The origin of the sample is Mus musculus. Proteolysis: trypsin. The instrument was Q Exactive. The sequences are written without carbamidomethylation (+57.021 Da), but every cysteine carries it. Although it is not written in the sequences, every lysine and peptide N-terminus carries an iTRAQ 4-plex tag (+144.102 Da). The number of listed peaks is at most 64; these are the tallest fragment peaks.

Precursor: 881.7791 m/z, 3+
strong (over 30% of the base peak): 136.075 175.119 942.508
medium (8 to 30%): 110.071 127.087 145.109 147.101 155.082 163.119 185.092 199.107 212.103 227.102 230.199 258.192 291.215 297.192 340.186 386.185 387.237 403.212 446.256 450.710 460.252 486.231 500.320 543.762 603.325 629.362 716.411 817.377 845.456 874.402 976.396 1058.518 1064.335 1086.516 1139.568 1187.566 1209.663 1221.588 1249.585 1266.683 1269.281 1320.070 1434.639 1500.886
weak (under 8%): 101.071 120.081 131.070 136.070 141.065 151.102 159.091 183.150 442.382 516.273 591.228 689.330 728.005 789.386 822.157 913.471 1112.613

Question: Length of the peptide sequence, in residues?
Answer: It contains 22 residues.

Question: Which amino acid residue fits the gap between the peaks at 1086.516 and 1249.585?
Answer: A difference of 163.069 is observed; it matches tyrosine (Y), residue mass 163.063.

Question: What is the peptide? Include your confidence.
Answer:
  EREEETPAYQGPGIPELLSPMR, probability 99%

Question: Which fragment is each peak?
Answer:
Q immonium 101.071
int(GP-CO) 127.087
Y immonium 136.075
cleaved tag 145.109
int(GP) 155.082
y1+ 175.119
int(SP) 185.092
int(TP) 199.107
int(GPG) 212.103
int(PE) 227.102
int(IPE) 340.186
y3-NH3+ 386.185
y3+ 403.212
b6-H2O++ 450.710
b8++ 543.762
y5+ 603.325
b10++ 689.330
y6+ 716.411
a5+ 789.386
b5+ 817.377
y7+ 845.456
y8+ 942.508
a8+ 1058.518
b8+ 1086.516
y10+ 1112.613
y11+ 1209.663
a9+ 1221.588
b9+ 1249.585
y12+ 1266.683